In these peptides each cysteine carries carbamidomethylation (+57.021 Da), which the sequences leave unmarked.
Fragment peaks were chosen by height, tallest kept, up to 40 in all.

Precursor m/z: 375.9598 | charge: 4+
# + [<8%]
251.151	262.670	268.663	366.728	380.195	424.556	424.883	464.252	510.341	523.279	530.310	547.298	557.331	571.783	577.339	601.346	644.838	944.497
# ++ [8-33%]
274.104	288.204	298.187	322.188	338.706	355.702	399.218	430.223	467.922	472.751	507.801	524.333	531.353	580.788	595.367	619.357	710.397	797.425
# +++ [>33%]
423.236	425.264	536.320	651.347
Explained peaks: y_2 = 288.204 | y_3 = 425.264 | y_4 = 524.333 | y_4++ = 262.670 | y_5 = 595.367 | y_5++ = 298.187 | y_6 = 710.397 | y_6++ = 355.702 | y_7 = 797.425 | y_7++ = 399.218 | y_8 = 944.497 | y_8++ = 472.751 | y_9++ = 523.279 | y_10++ = 580.788 | y_11++ = 644.838 | y_11+++ = 430.223 | y_12+++ = 467.922 | b_5 = 557.331 | y_10-H2O++ = 571.783 | internal HL = 251.151 | internal SDA = 274.104
Proposed peptide: VLKDTFSDAVHLR, 99%
Molecular formula: C67H109N19O20 | Monoisotopic mass: 1499.8096 Da | Organism: Myxococcus xanthus | Neutral mass: 1499.810 Da | Order not shown by the fragments: L12-R13

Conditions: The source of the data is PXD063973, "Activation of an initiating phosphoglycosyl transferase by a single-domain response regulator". The sample analysed here came from Myxococcus xanthus DK 1622. The proteins were cleaved with trypsin. The instrument was Orbitrap Exploris 480, and the fragmentation method was HCD.